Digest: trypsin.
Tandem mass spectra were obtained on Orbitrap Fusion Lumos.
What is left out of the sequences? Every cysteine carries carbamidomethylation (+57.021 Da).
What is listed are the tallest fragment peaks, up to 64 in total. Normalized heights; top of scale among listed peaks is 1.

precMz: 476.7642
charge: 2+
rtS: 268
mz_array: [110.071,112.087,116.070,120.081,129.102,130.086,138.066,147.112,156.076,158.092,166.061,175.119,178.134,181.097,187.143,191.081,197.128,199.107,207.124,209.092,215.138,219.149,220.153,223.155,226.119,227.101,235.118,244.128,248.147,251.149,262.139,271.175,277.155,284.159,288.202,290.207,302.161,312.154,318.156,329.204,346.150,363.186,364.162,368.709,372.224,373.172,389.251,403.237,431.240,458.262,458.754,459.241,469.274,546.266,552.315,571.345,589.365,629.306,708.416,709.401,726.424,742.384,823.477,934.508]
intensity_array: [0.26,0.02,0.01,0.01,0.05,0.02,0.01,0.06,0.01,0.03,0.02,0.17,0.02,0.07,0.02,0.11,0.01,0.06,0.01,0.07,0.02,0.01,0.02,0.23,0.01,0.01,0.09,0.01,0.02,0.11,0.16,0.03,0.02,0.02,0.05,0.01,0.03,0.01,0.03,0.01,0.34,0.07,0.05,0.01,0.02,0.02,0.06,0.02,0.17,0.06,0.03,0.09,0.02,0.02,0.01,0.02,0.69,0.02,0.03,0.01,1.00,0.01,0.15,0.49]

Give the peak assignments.
y1 +R (175.119), y2 +L (288.202), y3 +T (389.251), y5 +IS (589.365), y6 +H (726.424), y7 +P (823.477), b2 +EP (227.101), b3 +H (364.162), y1-17 (158.092), y2-17 (271.175), y3-17 (372.224), y6-18 (708.416), y6-17 (709.401), y7-18^2 (403.237), b2-18 (209.092), b3-18 (346.150), b5-18 (546.266), a2 (199.107), internal-TL-28 (187.143), internal-TL-18 (197.128), internal-PH-28 (207.124), internal-TL (215.138), internal-HI-28 (223.155), internal-PH (235.118), internal-HI (251.149), imm. H (110.071), imm. R-17 (112.087)

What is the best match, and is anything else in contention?
- EPHISTLR 99%

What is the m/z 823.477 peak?
Identity of m/z 823.477: y7 - the last 7 residues (PHISTLR), charge 1+.